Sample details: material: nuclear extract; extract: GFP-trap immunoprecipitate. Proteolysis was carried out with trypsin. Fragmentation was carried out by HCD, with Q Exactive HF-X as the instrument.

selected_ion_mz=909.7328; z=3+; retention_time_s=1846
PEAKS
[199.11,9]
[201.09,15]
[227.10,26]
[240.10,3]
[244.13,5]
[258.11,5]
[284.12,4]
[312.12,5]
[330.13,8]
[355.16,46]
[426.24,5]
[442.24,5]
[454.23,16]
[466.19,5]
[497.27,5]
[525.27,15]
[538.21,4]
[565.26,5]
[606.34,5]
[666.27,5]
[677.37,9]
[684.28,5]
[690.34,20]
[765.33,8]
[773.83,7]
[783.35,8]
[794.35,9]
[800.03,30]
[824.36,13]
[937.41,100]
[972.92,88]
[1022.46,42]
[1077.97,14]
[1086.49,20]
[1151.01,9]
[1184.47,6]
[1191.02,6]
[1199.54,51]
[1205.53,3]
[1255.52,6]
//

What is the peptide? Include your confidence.
  EAEPEQVAPETPEDRDEDEREEK (99%)

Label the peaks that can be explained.
* 690.34 = y5
* 1205.53 = y9
* 773.83 = y12++
* 824.36 = y13++
* 937.41 = y15++
* 972.92 = y16++
* 1022.46 = y17++
* 1086.49 = y18++
* 1151.01 = y19++
* 1199.54 = y20++
* 800.03 = y20+++
* 201.09 = b2
* 330.13 = b3
* 684.28 = b6
* 783.35 = b7
* 1077.97 = y18-NH3++
* 1191.02 = y20-NH3++
* 312.12 = b3-H2O
* 538.21 = b5-H2O
* 666.27 = b6-H2O
* 765.33 = b7-H2O
* 199.11 = int(TP)
* 227.10 = int(EP)
* 240.10 = int(EQ-H2O)
* 258.11 = int(EQ)
* 355.16 = int(PEQ)
* 454.23 = int(PEQV)
* 525.27 = int(PEQVA)